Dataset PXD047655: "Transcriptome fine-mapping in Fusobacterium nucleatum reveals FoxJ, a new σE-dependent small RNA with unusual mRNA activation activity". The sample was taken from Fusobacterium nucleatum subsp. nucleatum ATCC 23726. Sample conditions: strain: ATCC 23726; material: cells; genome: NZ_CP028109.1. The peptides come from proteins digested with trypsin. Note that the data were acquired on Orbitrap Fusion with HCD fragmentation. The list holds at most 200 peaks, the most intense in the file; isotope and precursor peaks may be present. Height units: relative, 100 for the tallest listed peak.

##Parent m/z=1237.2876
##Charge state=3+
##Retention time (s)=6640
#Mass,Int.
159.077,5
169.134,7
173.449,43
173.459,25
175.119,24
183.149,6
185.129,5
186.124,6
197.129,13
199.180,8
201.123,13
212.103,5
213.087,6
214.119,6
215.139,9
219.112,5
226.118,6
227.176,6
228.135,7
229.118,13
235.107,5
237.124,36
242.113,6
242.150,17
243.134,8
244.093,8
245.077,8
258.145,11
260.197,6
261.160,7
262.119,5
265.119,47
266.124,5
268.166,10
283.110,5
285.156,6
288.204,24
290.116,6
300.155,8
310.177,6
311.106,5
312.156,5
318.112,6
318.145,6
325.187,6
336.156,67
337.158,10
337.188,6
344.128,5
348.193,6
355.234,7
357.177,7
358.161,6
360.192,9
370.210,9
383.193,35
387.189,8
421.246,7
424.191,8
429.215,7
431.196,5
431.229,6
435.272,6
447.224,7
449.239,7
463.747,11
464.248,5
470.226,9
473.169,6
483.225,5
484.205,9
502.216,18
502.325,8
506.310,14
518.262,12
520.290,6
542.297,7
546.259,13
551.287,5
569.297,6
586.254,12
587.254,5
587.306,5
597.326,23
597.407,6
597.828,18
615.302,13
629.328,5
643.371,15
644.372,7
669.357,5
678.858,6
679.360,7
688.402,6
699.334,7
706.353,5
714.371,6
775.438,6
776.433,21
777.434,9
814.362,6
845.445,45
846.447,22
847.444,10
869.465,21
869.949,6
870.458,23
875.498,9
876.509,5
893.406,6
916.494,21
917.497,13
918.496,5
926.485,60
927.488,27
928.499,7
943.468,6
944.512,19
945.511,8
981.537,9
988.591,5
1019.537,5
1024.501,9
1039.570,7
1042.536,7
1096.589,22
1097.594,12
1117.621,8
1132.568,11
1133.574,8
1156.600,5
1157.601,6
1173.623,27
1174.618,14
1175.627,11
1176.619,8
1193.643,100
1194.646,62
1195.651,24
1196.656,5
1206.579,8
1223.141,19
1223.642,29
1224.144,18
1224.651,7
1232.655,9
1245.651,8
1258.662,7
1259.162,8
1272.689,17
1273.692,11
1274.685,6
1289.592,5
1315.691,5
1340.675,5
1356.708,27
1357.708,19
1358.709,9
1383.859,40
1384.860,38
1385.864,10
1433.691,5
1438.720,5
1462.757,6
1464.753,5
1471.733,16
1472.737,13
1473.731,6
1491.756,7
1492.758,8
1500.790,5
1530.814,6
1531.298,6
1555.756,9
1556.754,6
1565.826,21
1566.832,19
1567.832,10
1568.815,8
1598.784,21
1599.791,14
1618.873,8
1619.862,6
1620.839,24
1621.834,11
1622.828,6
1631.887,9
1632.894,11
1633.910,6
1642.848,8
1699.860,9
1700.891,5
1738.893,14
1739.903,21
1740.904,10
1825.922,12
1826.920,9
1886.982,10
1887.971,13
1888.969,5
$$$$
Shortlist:
1) TYALFNEDGSVKPVYSISPGLDYPGIGPEHAFLR - near certain
Elemental formula: C172H253N41O51 | Error: -1.5 ppm | Matched intensity: 41% | Cleavages seen: 17 of 33 | Protein's organism: Fusobacterium nucleatum | Measured neutral mass: 3708.841 Da | Order taken from the database: T1-Y2, F5-I17, P19-L21, P28-E29
Ions assigned: 175.119 y1 | 228.135 int. GIG | 237.124 a2 | 242.113 int. SPG | 265.119 b2 | 266.124 b2 M+1 | 268.166 int. PGL | 288.204 y2 | 318.145 b3-H2O | 325.187 int. PGIG | 336.156 b3 | 337.158 b3 M+1 | 348.193 int. YAL | 360.192 int. PVY | 383.193 int. PGLD | 421.246 a4 | 431.229 b4-H2O | 435.272 y3 | 447.224 int. PVYS | 449.239 b4 | 463.747 y8^2 | 464.248 y8^2 M+1 | 506.310 y4 | 520.290 y9^2 | 546.259 int. PGLDY | 551.287 int. PGIGPE | 597.326 y11^2 | 597.828 y11^2 M+1 | 643.371 y5 | 644.372 y5 M+1 | 678.858 y12^2 | 679.360 y12^2 M+1 | 869.465 y7 | 869.949 y16^2 | 926.485 y8 | 927.488 y8 M+1 | 928.499 y8 M+2 | 1039.570 y9 | 1096.589 y10 | 1097.594 y10 M+1 | 1193.643 y11 | 1194.646 y11 M+1 | 1195.651 y11 M+2 | 1196.656 y11 M+3 | 1356.708 y12 | 1357.708 y12 M+1 | 1358.709 y12 M+2 | 1471.733 y13 | 1472.737 y13 M+1 | 1473.731 y13 M+2 | 1491.756 y28-H2O^2 | 1738.893 y16 | 1739.903 y16 M+1 | 1740.904 y16 M+2 | 1825.922 y17 | 1826.920 y17 M+1